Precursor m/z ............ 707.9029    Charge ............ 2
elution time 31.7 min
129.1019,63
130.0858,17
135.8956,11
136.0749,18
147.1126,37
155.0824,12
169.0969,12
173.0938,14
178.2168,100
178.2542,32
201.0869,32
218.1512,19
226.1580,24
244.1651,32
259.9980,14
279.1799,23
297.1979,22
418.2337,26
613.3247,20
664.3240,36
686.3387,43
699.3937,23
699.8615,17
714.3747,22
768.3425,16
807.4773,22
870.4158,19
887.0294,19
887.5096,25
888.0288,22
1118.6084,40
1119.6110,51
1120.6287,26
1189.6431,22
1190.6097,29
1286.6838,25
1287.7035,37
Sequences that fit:
* KPAPDVYLLAAEK: 0.90
Modifications: none | Monoisotopic mass: 1413.7868 Da | Share of listed intensity explained: 38% | Bond coverage: 5 of 12 | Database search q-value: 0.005 | Protein match: Uncharacterized protein (I4F81_002309, A0ACC3BPN9) | Residues: 144-156 | Neutral mass: 1413.791 Da | Order not shown by the fragments: P4-L9, A10-E12
Labelled peaks:
129.1019,63 = y1-H2O
130.0858,17 = y1-NH3
135.8956,11 = ?
136.0749,18 = immonium Y
147.1126,37 = y1
155.0824,12 = ?
169.0969,12 = ?
173.0938,14 = ?
178.2168,100 = ?
178.2542,32 = ?
201.0869,32 = ?
218.1512,19 = ?
226.1580,24 = b2
244.1651,32 = ?
259.9980,14 = ?
279.1799,23 = b3-H2O
297.1979,22 = b3
418.2337,26 = y4
613.3247,20 = ?
664.3240,36 = ?
686.3387,43 = ?
699.3937,23 = prec-NH3²⁺
699.8615,17 = ?
714.3747,22 = ?
768.3425,16 = ?
807.4773,22 = ?
870.4158,19 = ?
887.0294,19 = ?
887.5096,25 = ?
888.0288,22 = ?
1118.6084,40 = y10
1119.6110,51 = y10 13C
1120.6287,26 = ?
1189.6431,22 = y11
1190.6097,29 = ?
1286.6838,25 = y12
1287.7035,37 = ?

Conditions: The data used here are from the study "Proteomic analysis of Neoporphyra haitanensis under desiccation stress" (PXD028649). Sample organism: Pyropia haitanensis. Conditions of this sample: material: thalli; treatment: desiccation to 5% relative water content. Digestion of the proteins employed trypsin. Data were collected with HCD fragmentation on Orbitrap Fusion Lumos.